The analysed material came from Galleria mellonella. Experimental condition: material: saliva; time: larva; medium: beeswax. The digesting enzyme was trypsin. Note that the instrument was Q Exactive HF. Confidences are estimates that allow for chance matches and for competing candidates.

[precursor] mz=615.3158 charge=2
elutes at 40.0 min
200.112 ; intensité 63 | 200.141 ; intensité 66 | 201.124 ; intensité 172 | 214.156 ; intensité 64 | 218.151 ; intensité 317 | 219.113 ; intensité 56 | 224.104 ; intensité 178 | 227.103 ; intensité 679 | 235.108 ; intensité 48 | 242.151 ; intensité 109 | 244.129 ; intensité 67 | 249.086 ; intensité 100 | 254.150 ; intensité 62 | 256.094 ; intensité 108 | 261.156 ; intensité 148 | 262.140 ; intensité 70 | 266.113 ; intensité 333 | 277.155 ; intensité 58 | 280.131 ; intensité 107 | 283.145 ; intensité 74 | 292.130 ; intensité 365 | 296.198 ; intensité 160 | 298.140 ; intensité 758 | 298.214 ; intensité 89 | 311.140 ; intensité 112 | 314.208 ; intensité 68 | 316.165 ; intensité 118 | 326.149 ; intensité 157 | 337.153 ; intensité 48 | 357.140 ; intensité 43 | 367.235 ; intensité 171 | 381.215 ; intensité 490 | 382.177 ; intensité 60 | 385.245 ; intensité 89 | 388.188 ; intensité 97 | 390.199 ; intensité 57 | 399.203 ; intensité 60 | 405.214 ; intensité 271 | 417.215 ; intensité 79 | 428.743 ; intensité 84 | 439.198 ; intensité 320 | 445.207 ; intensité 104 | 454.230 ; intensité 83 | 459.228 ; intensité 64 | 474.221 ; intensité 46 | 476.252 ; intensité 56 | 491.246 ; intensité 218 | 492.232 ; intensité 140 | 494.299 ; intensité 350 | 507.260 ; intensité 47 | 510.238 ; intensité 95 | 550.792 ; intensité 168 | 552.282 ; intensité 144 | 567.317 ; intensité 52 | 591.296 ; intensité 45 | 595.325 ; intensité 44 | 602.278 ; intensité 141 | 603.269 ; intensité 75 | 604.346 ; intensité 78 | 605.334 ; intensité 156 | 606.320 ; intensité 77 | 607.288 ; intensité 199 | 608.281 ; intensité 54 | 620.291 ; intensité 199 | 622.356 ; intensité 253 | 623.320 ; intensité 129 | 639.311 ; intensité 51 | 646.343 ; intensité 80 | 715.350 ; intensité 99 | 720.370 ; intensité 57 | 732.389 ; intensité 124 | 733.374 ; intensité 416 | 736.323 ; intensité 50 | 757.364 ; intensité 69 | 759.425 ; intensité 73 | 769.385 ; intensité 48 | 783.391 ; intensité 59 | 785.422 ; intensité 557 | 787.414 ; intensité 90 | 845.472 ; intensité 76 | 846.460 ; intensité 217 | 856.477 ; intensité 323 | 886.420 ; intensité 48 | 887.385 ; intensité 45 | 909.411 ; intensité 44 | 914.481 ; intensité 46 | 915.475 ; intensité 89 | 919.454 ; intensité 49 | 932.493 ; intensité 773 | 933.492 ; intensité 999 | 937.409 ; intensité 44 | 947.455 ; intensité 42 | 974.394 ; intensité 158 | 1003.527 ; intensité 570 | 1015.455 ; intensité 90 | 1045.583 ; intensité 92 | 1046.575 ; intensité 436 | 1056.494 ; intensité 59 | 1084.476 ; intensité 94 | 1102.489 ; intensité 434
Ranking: no peptide assigned
Observed mass: 1228.617 Da